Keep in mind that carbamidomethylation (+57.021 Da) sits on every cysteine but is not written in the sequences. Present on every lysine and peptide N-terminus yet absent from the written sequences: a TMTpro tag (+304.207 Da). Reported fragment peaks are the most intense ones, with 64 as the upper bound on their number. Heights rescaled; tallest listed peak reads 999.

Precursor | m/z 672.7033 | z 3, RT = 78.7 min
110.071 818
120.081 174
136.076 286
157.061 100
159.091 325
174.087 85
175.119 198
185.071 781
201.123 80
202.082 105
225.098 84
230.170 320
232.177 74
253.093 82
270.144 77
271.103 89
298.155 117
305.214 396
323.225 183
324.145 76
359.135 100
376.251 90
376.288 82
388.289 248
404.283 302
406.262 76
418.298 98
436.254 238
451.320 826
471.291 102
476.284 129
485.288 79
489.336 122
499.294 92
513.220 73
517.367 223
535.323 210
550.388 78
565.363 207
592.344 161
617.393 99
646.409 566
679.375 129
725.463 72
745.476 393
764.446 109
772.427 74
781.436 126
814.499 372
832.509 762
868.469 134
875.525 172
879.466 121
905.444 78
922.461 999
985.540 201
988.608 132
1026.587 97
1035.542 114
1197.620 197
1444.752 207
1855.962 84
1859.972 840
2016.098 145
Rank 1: MAGVRPDNVAEVVAGAR
Probability correct: 90%
Modified residues: only the fixed ones | Monoisotopic mass: 2015.0907 Da | Matched intensity: 12% | Protein: Kelch repeat and BTB domain-containing protein 11 (Kbtbd11, Q8BNW9) | Residues: 202-218 | Residues the ladder does not order: A2-R5, P6-D7, N8-V9, A10-E11, V12-A16
Peak identities: 175.119 is y1, 772.427 is y8, 985.540 is y10, 1197.620 is y12, 436.254 is b1, 1444.752 is b11, 2016.098 is p, 305.214 is tag ion

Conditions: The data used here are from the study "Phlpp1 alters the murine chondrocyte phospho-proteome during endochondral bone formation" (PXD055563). Organism of origin: Mus musculus. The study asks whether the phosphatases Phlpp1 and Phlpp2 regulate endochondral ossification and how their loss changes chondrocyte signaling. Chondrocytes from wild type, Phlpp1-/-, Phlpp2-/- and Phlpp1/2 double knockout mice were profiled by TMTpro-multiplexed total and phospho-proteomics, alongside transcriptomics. Conditions of this sample: material: chondrocytes; extract: total protein (unenriched); fraction: 05. Proteins were proteolysed with trypsin. Spectra from Orbitrap Fusion Lumos.